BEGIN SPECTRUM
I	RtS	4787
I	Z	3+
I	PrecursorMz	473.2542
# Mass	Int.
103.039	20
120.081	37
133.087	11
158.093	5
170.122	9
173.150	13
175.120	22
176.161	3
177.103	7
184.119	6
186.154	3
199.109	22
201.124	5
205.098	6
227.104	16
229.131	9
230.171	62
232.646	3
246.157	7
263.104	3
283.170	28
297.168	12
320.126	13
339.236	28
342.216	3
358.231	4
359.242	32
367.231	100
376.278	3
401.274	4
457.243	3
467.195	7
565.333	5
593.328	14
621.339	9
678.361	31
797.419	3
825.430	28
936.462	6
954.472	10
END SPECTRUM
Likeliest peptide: (+229.16)-HPEFGFDIAR
Confidence: high
PTMs: a TMT 6/10/11-plex tag on the N-terminus
Chemical formula: C63[13C]4H97N16[15N]O17
Explained intensity: 83%
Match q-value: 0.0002
Neutral mass: 1416.741 Da
Order not fixed by the main ion series: F6-D7
Annotation:
175.12: y1
246.16: y2
359.24: y3
621.34: y5
678.36: y6
825.43: y7
954.47: y8
367.23: b1
184.12: b1²⁺
232.65: b2²⁺
593.33: b3
297.17: b3²⁺
797.42: b5
158.09: y1-NH3
229.13: y2-NH3
342.22: y3-NH3
457.24: y4-NH3
936.46: y8-H2O
339.24: a1
565.33: a3
177.10: internal FG-CO
199.11: internal PE-CO
205.10: internal FG
227.10: internal PE
263.10: internal FD
320.13: internal GFD
467.20: internal FGFD
120.08: immonium F
230.17: intact tag

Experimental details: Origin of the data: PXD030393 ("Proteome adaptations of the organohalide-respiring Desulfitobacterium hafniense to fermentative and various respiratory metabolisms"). Sample from Desulfitobacterium hafniense DCB-2. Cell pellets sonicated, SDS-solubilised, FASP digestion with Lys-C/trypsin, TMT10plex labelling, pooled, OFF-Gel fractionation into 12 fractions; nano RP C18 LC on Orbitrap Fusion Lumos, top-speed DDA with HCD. Peptides were generated by digestion with trypsin. Instrument = Orbitrap Fusion Lumos; fragmentation = HCD.